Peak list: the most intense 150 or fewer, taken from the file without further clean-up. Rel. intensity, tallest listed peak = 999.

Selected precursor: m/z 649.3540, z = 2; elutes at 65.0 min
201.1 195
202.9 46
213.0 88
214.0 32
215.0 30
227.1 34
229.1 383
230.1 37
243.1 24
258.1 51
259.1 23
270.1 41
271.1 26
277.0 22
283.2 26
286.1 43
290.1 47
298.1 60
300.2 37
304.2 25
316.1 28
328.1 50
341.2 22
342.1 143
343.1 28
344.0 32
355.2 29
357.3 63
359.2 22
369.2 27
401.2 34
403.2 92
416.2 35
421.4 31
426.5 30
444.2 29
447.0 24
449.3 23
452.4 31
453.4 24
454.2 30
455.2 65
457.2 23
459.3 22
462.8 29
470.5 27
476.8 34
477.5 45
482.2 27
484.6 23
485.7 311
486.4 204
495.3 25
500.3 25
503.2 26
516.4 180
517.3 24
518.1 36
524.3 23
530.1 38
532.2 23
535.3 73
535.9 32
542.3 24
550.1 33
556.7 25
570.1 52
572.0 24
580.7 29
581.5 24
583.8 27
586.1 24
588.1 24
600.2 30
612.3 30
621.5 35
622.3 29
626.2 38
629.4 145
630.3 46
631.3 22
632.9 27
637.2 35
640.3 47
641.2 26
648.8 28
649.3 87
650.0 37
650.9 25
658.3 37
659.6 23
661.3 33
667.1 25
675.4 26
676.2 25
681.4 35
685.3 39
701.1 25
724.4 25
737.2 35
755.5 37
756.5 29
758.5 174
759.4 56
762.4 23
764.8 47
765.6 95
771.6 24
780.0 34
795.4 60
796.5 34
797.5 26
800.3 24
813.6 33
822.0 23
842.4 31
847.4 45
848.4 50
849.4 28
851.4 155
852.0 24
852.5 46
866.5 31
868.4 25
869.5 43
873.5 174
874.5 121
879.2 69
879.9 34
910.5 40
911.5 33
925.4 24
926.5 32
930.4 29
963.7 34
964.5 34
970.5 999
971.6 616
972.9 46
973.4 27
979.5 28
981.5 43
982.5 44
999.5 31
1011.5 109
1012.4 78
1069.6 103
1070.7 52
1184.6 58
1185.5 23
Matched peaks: y2 at 290.1, y3 at 403.2, y4 at 516.4, y5 at 629.4, y6 at 758.5, y7 at 873.5, y8 at 970.5, y8^2 at 485.7, y9 at 1069.6, y10 at 1184.6, b2 at 229.1, b3 at 328.1, a2 at 201.1, a3 at 300.2, y4 13C at 517.3, y5 13C at 630.3, y6 13C at 759.4, y7 13C at 874.5, y8 13C at 971.6, y9 13C at 1070.7, y10 13C at 1185.5
Candidates, best first:
1) LDVPDEILIDR [secure, 99%]
Mods: none
Chemical formula: C57H96N14O20
Monoisotopic mass: 1296.6925 Da
Intensity explained: 44%
Precursor neutral mass: 1296.693 Da

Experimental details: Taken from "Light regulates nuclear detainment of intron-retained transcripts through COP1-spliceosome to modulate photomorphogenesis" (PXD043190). The material is from Arabidopsis thaliana. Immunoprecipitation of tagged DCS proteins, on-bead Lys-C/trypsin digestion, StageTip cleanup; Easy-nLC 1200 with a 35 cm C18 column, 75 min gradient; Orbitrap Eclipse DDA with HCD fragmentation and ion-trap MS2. Experimental condition: genotype: DCS5 overexpression (YFP tag); treatment: immunoprecipitation bait DCS5 (YFP tag). Protease: trypsin. Tandem mass spectra were obtained by HCD. Fragment m/z values are accurate only to about 0.5.